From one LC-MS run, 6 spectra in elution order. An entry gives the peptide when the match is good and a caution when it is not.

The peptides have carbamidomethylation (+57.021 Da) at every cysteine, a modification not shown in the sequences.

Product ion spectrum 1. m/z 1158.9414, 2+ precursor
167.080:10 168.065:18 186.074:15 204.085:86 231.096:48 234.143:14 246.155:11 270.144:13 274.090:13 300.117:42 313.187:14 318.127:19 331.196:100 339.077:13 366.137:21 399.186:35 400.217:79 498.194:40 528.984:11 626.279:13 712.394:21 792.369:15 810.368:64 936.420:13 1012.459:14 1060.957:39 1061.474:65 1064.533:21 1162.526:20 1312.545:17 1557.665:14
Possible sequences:
1. TESVTSGPMS(ph)PEGS(ph)PSKS(ph)PSK [0.55]
2. TESVTS(ph)GPMSPEGS(ph)PSKS(ph)PSK [0.20]
3. TESVT(ph)SGPMSPEGS(ph)PSKS(ph)PSK [0.10]
These differ only in where the modification sits.
Identified fragments (first sequence): 234.143 -> y2, 331.196 -> y3, 498.194 -> y4, 626.279 -> y5, 810.368 -> y7, 231.096 -> b2, 318.127 -> b3, 313.187 -> y3-H2O, 400.217 -> y4-H3PO4, 712.394 -> y7-H3PO4, 792.369 -> y7-H2O, 936.420 -> y9-H3PO4, 300.117 -> b3-H2O, 399.186 -> b4-H2O

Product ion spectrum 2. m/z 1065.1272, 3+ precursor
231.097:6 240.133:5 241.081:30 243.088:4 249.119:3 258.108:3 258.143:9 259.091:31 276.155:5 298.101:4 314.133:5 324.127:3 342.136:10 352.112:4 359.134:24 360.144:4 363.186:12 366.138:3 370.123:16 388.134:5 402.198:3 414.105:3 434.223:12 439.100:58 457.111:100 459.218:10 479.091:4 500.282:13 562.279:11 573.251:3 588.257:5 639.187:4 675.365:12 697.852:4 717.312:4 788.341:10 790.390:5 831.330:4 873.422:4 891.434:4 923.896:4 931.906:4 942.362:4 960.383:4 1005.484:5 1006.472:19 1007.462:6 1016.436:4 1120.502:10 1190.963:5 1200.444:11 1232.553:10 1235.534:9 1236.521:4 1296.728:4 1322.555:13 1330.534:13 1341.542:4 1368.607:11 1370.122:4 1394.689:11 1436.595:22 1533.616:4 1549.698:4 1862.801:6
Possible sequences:
1. GSSQPASHKGS(ph)PEPSEINSDDNTDLQASEK picked at isotope +1 [0.50]
2. GSSQPAS(ph)HKGSPEPSEINSDDNTDLQASEK picked at isotope +1 [0.35]
3. GSS(ph)QPASHKGSPEPSEINSDDNTDLQASEK picked at isotope +1 [0.10]
These differ only in where the modification sits.
Identified fragments (first sequence): 276.155 -> y2, 363.186 -> y3, 434.223 -> y4, 562.279 -> y5, 675.365 -> y6, 790.390 -> y7, 891.434 -> y8, 1005.484 -> y9, 1120.502 -> y10, 1235.534 -> y11, 1322.555 -> y12, 1436.595 -> y13, 1549.698 -> y14, 1862.801 -> y17, 931.906 -> y17++, 360.144 -> b4, 1330.534 -> b13, 258.143 -> y2-H2O, 873.422 -> y8-H2O, 342.136 -> b4-H2O, 1006.472 -> b11-H3PO4, 1232.553 -> b13-H3PO4, 314.133 -> internal-EPS

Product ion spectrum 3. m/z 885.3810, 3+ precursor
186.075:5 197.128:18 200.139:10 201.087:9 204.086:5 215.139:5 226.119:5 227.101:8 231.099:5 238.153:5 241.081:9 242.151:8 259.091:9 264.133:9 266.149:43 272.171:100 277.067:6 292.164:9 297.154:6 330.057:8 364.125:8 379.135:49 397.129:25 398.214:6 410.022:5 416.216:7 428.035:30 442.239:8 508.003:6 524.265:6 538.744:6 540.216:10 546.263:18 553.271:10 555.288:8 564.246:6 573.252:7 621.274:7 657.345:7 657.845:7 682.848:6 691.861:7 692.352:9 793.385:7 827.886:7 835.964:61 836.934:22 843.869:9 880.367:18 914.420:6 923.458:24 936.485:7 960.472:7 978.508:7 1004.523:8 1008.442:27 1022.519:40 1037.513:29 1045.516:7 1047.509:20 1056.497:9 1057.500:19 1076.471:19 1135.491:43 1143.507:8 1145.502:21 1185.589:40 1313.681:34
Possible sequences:
1. AKTDHGAEIVYKS(ph)PVVS(ph)GDTS(ph)PR [0.95]
Chemical formula: C104H171N30O45P3 | Theoretical neutral mass: 2653.1227 Da | Precursor error: -0.6 ppm | Intensity explained: 33%
Identified fragments: 272.171 -> y2, 540.216 -> y4, 200.139 -> b2, 416.216 -> b4, 553.271 -> b5, 923.458 -> b9, 1022.519 -> b10, 1185.589 -> b11, 1313.681 -> b12, 657.345 -> b12++, 442.239 -> y4-H3PO4, 1076.471 -> y10-H3PO4, 538.744 -> y10-H3PO4++, 1004.523 -> b10-H2O, 691.861 -> b13-H3PO4++, 364.125 -> internal-S(ph)PV, 657.845 -> b12++ M+1

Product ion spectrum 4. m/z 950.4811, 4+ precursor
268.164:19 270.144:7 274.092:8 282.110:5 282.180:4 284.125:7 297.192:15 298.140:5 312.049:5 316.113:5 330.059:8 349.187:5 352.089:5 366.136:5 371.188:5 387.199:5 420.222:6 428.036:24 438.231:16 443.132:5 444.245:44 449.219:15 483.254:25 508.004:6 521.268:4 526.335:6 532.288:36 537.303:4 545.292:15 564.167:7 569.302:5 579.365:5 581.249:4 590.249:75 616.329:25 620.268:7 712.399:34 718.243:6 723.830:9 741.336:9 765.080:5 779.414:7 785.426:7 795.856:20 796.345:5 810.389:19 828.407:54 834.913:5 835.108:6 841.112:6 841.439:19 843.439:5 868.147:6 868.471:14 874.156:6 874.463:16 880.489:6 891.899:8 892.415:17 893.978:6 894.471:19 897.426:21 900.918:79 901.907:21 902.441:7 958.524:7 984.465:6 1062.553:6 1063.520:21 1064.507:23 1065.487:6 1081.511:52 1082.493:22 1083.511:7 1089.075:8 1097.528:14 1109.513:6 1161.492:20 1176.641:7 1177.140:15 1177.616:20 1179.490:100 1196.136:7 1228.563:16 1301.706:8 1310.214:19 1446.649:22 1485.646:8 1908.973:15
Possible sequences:
1. KTPAKADPALLN(deam)NHSNLKPAPTAPAVPS(ph)SPDATPEAK picked at isotope +1 [0.30]
2. KTPAKADPALLNN(deam)HSNLKPAPTAPAVPS(ph)SPDATPEAK picked at isotope +1 [0.25]
3. KTPAKADPALLNNHSN(deam)LKPAPTAPAVPS(ph)SPDATPEAK picked at isotope +1 [0.15]
4. KTPAKADPALLNNHSNLKPAPTAPAVPSS(ph)PDATPEAK picked at isotope +2 [0.15]
Identified fragments (first sequence): 444.245 -> y4, 545.292 -> y5, 616.329 -> y6, 828.407 -> y8, 1179.490 -> y11, 590.249 -> y11++, 1446.649 -> y14, 723.830 -> y14++, 526.335 -> b5, 712.399 -> b7, 880.489 -> b9, 893.978 -> b17++, 1176.641 -> b23++, 1310.214 -> b26++, 897.426 -> y9-H2O, 449.219 -> y9-H2O++, 984.465 -> y10-H3PO4, 1081.511 -> y11-H3PO4, 1161.492 -> y11-H2O, 581.249 -> y11-H2O++, 579.365 -> b6-H2O, 1301.706 -> b26-NH3++, 268.164 -> internal-PAV, 270.144 -> internal-TPA, 282.180 -> internal-PAL, 284.125 -> internal-ADP, 297.192 -> internal-PAK, 298.140 -> internal-PEA, 352.089 -> internal-PS(ph)S, 483.254 -> internal-PAKAD, 537.303 -> internal-PTAPAV, 564.167 -> internal-PS(ph)SPD, 1177.140 -> b23++ M+1

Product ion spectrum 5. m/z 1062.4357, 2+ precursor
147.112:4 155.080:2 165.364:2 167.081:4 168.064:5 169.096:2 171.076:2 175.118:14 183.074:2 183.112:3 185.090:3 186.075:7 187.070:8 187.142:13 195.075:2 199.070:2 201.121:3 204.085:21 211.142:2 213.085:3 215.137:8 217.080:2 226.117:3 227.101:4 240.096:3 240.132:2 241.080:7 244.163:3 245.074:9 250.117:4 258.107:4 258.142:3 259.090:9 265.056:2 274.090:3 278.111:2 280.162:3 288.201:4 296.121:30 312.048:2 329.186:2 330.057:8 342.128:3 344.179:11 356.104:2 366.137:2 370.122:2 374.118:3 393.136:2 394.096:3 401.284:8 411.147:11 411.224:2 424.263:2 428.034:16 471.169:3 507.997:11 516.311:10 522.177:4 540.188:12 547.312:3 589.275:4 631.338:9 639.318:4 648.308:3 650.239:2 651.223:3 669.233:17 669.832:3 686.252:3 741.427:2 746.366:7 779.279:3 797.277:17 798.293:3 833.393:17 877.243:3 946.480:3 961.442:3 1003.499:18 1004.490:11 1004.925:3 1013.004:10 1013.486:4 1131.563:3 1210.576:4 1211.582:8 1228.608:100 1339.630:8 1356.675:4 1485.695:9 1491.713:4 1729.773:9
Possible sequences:
1. S(ph)PEDEEQPQGLSDDDILR picked at isotope +1 [0.99]
Chemical formula: C83H132N23O40P | Theoretical neutral mass: 2121.8740 Da | Intensity explained: 59%
Identified fragments: 175.118 -> y1, 288.201 -> y2, 401.284 -> y3, 516.311 -> y4, 631.338 -> y5, 746.366 -> y6, 833.393 -> y7, 946.480 -> y8, 1003.499 -> y9, 1131.563 -> y10, 1228.608 -> y11, 1356.675 -> y12, 1485.695 -> y13, 1729.773 -> y15, 265.056 -> b2, 394.096 -> b3, 1211.582 -> y11-NH3, 1339.630 -> y12-NH3, 669.832 -> y12-H2O++, 167.081 -> b2-H3PO4, 296.121 -> b3-H3PO4, 411.147 -> b4-H3PO4, 540.188 -> b5-H3PO4, 669.233 -> b6-H3PO4, 183.112 -> internal-LS-H2O, 201.121 -> internal-LS, 217.080 -> internal-ED-CO, 226.117 -> internal-QP, 227.101 -> internal-PE, 240.096 -> internal-EQ-H2O, 240.132 -> internal-GLS-H2O, 241.080 -> internal-EE-H2O, 245.074 -> internal-ED, 258.107 -> internal-EQ, 258.142 -> internal-GLS, 259.090 -> internal-EE, 342.128 -> internal-PED, 356.104 -> internal-EDE-H2O, 374.118 -> internal-EDE, 471.169 -> internal-PEDE

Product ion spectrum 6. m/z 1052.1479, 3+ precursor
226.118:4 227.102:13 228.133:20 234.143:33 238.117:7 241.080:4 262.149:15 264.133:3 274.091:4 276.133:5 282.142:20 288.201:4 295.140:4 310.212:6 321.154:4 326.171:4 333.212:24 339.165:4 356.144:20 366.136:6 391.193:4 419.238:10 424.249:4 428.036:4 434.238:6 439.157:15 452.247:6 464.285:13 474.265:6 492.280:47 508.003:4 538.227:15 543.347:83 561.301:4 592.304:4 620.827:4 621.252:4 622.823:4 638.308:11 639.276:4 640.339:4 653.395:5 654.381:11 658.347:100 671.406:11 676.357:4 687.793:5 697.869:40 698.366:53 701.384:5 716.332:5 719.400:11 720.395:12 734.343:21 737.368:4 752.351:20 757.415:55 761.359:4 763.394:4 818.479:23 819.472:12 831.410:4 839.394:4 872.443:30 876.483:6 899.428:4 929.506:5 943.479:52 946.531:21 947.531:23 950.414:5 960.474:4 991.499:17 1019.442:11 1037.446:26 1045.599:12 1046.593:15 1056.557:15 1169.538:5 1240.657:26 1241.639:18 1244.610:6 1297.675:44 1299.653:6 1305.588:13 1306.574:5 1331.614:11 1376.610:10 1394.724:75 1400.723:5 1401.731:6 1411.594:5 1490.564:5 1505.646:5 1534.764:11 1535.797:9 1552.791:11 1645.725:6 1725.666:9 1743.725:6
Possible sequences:
1. ENGHVTISES(ph)PEELGTPGPSLADVPGLESR [0.75]
Identified fragments: 262.149 -> y2, 391.193 -> y3, 561.301 -> y5, 658.347 -> y6, 757.415 -> y7, 872.443 -> y8, 943.479 -> y9, 1056.557 -> y10, 1240.657 -> y12, 620.827 -> y12++, 1297.675 -> y13, 1394.724 -> y14, 697.869 -> y14++, 1552.791 -> y16, 640.339 -> y6-H2O, 1534.764 -> y16-H2O, 621.252 -> b6-NH3, 734.343 -> b7-NH3, 950.414 -> b9-NH3, 1743.725 -> b16-NH3, 339.165 -> internal-PGPS, 356.144 -> internal-PEE, 452.247 -> internal-PGPSL, 698.366 -> y14++ M+1

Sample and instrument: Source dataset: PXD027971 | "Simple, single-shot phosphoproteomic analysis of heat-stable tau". Organisms in this study: Macaca mulatta and Rattus norvegicus. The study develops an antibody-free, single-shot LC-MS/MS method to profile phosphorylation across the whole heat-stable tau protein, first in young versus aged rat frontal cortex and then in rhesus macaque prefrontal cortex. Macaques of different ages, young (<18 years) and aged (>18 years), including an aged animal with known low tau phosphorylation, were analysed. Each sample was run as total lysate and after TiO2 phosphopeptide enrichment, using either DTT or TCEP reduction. Conditions of this sample: material: dorsolateral prefrontal cortex; time: 28.6 years of age; age group: aged; extract: heat-stable fraction, TiO2 phosphopeptide enrichment. Digestion: trypsin. Mass spectrometer used: Q Exactive.